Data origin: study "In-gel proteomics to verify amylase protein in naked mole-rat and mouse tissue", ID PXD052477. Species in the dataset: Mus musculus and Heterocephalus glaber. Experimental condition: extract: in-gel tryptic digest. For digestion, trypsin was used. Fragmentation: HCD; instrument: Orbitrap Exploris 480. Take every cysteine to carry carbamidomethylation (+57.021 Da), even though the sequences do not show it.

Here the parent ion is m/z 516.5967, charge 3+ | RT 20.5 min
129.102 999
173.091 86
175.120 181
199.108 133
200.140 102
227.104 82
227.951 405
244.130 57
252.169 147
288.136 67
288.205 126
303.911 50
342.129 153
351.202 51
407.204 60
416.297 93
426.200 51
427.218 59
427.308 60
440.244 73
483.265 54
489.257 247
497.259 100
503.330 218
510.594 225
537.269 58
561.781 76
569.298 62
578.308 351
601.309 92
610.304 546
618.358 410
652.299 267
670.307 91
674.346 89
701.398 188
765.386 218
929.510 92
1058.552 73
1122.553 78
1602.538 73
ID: EAKPEDLM[+15.9949]DSKLR, 0.98
Modified residues: oxidation on M8
Chemical formula: C64H110N18O24S
Calculated mass: 1546.7661 Da
Mass error: +1.4 ppm
Matched intensity: 65%
Backbone bonds with an ion: 11 of 12
Order not fixed by the main ion series: E1-A2
Fragment ions: 173.091 [a(2)+], 175.120 [y(1)+], 199.108 [int PE-CO], 200.140 [y(3)-NH3++], 227.104 [int PE], 252.169 [y(4)++], 288.205 [y(2)+], 342.129 [int PED], 407.204 [y(10)+++], 416.297 [y(3)+], 497.259 [y(8)++], 503.330 [y(4)+], 510.594 [p-H2O+++], 537.269 [b(5)-H2O+], 561.781 [y(9)++], 578.308 [y(10)-CH4SO++], 601.309 [y(10)-H2O++], 610.304 [y(10)++], 618.358 [y(5)+], 652.299 [b(6)-H2O+], 670.307 [b(6)+], 674.346 [y(11)++], 701.398 [y(6)-CH4SO+], 765.386 [y(6)+], 929.510 [y(8)-CH4SO+], 1058.552 [y(9)-CH4SO+], 1122.553 [y(9)+]